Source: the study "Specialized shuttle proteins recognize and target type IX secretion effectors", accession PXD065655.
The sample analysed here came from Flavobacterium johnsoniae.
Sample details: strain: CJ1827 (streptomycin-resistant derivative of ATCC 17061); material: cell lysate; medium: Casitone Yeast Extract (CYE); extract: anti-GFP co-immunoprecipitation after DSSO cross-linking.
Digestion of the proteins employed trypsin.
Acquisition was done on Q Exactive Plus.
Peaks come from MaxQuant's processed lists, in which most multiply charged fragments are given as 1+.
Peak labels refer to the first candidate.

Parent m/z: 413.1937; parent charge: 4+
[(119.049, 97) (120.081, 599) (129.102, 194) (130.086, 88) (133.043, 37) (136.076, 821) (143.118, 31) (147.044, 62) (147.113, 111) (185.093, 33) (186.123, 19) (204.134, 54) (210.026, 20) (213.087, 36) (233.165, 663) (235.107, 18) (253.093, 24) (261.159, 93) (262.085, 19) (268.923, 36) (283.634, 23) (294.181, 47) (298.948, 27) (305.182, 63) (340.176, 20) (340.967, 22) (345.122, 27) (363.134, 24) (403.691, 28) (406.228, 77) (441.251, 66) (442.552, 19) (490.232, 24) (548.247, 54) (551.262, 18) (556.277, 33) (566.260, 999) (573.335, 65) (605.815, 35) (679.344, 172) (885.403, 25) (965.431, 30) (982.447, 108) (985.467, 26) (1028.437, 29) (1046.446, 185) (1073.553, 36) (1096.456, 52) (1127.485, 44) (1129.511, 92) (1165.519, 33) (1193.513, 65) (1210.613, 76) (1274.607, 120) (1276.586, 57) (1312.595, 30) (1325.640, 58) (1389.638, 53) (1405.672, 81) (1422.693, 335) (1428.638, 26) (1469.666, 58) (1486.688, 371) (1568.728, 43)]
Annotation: 147.11 is y1, 294.18 is y2, 441.25 is y3, 556.28 is y4, 1274.61 is y9, 1389.64 is y10, 1486.69 is y11, 129.10 is y1-H2O, 130.09 is y1-NH3, 1469.67 is y11-NH3, 120.08 is Imm-F, 136.08 is Imm-Y
Ranked matches:
1. YPDHMKQH(cam)DFFK (unlikely, 25%)
2. YPDH(cam)MKQHDFFK (unlikely, 25%)
3. YPDHM(cam)KQHDFFK (unlikely, 10%)
4. YPD(cam)HMKQHDFFK (unlikely, 10%)
5. another sequence or form (unlikely, 30%)
The site of the modification is ambiguous.